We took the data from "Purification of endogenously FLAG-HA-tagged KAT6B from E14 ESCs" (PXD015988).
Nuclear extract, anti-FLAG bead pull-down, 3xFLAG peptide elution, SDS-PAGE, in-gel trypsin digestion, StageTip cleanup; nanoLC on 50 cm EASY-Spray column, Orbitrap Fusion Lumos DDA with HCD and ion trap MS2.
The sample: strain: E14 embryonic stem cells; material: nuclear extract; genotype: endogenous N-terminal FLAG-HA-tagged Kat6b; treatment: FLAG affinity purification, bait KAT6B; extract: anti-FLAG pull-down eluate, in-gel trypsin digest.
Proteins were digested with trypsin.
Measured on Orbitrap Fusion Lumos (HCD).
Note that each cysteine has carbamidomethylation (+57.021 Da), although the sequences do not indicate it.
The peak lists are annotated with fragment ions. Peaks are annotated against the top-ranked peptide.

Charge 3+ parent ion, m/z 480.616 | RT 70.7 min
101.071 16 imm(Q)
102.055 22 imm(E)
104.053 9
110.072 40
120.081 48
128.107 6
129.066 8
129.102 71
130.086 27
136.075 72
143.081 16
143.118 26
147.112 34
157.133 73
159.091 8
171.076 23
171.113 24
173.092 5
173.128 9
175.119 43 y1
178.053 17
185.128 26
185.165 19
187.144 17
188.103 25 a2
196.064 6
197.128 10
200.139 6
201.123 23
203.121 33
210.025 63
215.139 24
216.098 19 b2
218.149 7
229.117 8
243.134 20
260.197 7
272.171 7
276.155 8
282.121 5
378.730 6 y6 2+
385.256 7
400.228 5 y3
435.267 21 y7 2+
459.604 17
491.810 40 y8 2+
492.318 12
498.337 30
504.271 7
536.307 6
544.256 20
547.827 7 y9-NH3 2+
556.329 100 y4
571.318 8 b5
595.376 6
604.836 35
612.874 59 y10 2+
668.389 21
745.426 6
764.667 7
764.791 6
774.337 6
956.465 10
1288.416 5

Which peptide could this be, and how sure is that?
- NTLELITVRPQR, probability 99%